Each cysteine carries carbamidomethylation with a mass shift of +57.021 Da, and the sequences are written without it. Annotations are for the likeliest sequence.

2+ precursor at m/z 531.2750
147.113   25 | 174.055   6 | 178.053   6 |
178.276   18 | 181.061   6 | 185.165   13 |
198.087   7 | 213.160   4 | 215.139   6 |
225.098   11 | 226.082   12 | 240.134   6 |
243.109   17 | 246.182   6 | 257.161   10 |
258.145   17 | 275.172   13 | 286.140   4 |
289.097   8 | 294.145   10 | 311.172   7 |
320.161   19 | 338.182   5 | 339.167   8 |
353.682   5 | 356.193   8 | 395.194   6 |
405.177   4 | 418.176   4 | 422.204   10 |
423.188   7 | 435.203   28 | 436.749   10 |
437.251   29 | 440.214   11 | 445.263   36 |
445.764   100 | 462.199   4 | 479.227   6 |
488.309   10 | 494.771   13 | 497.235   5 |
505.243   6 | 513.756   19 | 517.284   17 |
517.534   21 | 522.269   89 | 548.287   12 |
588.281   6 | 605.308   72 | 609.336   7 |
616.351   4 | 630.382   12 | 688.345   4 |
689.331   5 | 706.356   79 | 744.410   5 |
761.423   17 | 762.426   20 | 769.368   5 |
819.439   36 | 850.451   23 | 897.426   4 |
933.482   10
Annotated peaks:
mz,ion
147.11,y1 +K
275.17,y2 +Q
435.20,y3 +C
548.29,y4 +L
605.31,y5 +G
706.36,y6 +T
353.68,y6(2+)
819.44,y7 +L
933.48,y8 +N
243.11,b2 +QN
356.19,b3 +L
257.16,y2-H2O
258.15,y2-NH3
418.18,y3-NH3
588.28,y5-NH3
688.35,y6-H2O
689.33,y6-NH3
225.10,b2-H2O
226.08,b2-NH3
338.18,b3-H2O
339.17,b3-NH3
440.21,b4-NH3
497.24,b5-NH3
609.34,b6-H2O
769.37,b7-H2O
897.43,b8-H2O
522.27,precursor-H2O(2+)
215.14,internal LT
289.10,internal CQ
Peptide matches:
1. QNLTGLCQK	0.99
Modified residues: only the fixed ones
Formula: C43H76N14O15S
Theoretical neutral mass: 1060.5335 Da
Cleavages seen: 8 of 8
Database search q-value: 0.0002
Source protein: Transcription regulator protein BACH1 (BACH1, O14867)
Residues: 615-623
Organism: Homo sapiens
Residues the ladder does not order: none

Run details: The study's record names Homo sapiens and Mus musculus. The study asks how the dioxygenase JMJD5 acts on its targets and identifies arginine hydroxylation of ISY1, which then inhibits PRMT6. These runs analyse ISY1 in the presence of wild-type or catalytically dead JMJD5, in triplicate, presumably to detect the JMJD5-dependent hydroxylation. Sample details: genotype: JMJD5 wild type. Digest: trypsin. MS/MS on Orbitrap Fusion Lumos, fragmentation by HCD.